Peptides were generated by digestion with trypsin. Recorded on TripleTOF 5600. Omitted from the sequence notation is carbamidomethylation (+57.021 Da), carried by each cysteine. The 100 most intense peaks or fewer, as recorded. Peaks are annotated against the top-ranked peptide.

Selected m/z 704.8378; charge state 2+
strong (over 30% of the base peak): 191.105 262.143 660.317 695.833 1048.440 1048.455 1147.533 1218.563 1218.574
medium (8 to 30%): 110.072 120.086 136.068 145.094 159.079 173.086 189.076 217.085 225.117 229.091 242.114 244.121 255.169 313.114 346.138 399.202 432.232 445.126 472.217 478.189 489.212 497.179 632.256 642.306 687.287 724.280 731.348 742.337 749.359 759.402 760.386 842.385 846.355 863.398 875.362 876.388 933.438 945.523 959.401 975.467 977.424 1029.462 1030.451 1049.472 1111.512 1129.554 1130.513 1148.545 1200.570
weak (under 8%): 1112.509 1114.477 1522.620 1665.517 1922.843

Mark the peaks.
191.105 -> y2 +TA | 262.143 -> y3 +A | 759.402 -> y8 | 749.359 -> b8 | 863.398 -> b9 +N | 977.424 -> b10 +N | 1048.455 -> b11 +A | 1147.533 -> b12 +V | 1218.574 -> b13 +A | 242.114 -> b3-H2O | 632.256 -> b7-H2O | 731.348 -> b8-H2O | 846.355 -> b9-NH3 | 1030.451 -> b11-H2O | 1130.513 -> b12-NH3 | 1200.570 -> b13-H2O | 695.833 -> p-H2O 2+ | 159.079 -> int(AS) | 217.085 -> int(SE) | 399.202 -> int(VNNA) | 1148.545 -> b12 isotope

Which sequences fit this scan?
TASEGGFVNNAVATA 0.99

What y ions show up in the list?
y2, y3 and y8.

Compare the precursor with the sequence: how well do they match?
Expected m/z 704.8388; deviation -1.4 ppm.

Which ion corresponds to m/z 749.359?
At m/z 749.359: b8, corresponding to the first 8 residues (TASEGGFV), charge 1+.